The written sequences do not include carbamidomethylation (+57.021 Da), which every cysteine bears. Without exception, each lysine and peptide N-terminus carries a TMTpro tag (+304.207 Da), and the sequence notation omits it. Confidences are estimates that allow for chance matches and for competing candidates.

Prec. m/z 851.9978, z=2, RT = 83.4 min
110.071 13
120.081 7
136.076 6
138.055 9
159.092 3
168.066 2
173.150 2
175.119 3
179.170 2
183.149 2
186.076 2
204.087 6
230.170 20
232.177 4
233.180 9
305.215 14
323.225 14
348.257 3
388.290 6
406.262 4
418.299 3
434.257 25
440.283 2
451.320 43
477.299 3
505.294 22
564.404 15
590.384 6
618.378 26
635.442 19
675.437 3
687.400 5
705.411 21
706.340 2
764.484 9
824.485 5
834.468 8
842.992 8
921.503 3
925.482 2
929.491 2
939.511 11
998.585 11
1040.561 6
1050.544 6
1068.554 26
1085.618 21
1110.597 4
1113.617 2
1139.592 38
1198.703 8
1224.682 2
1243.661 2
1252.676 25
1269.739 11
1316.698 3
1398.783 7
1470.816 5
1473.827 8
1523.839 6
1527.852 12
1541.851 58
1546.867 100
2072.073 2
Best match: EALSFSEAIK (high)
Formula: C65[13C]14H129N13[15N]4O23; Calculated monoisotopic mass: 1701.9798 Da; Cleavages seen: 8 of 9; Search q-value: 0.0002; Precursor neutral mass: 1701.981 Da; Order taken from the database: F5-S6
Labelled peaks:
110.071 13 unassigned
120.081 7 imm F
136.076 6 unassigned
138.055 9 unassigned
159.092 3 unassigned
168.066 2 unassigned
173.150 2 unassigned
175.119 3 unassigned
179.170 2 unassigned
183.149 2 unassigned
186.076 2 unassigned
204.087 6 unassigned
230.170 20 unassigned
232.177 4 unassigned
233.180 9 unassigned
305.215 14 whole tag
323.225 14 unassigned
348.257 3 unassigned
388.290 6 unassigned
406.262 4 a1
418.299 3 unassigned
434.257 25 b1
440.283 2 unassigned
451.320 43 y1
477.299 3 a2
505.294 22 b2
564.404 15 y2
590.384 6 a3
618.378 26 b3
635.442 19 y3
675.437 3 unassigned
687.400 5 b4-H2O
705.411 21 b4
706.340 2 unassigned
764.484 9 y4
824.485 5 unassigned
834.468 8 b5-H2O
842.992 8 precursor-H2O^2
921.503 3 b6-H2O
925.482 2 unassigned
929.491 2 unassigned
939.511 11 b6
998.585 11 y6
1040.561 6 a7
1050.544 6 b7-H2O
1068.554 26 b7
1085.618 21 y7
1110.597 4 unassigned
1113.617 2 unassigned
1139.592 38 b8
1198.703 8 y8
1224.682 2 a9
1243.661 2 unassigned
1252.676 25 b9
1269.739 11 y9
1316.698 3 unassigned
1398.783 7 unassigned
1470.816 5 unassigned
1473.827 8 unassigned
1523.839 6 unassigned
1527.852 12 unassigned
1541.851 58 unassigned
1546.867 100 unassigned
2072.073 2 unassigned

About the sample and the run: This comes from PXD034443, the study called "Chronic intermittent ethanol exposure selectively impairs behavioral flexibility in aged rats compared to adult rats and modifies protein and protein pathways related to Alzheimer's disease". The sample under study is from Rattus norvegicus. The sample: material: hippocampus; time: young adult (8 weeks old at start); tmt mix: ethanol gavage and water gavage rats; fraction: 3. The proteins underwent trypsin digestion. Mass spectrometer used: Q Exactive HF.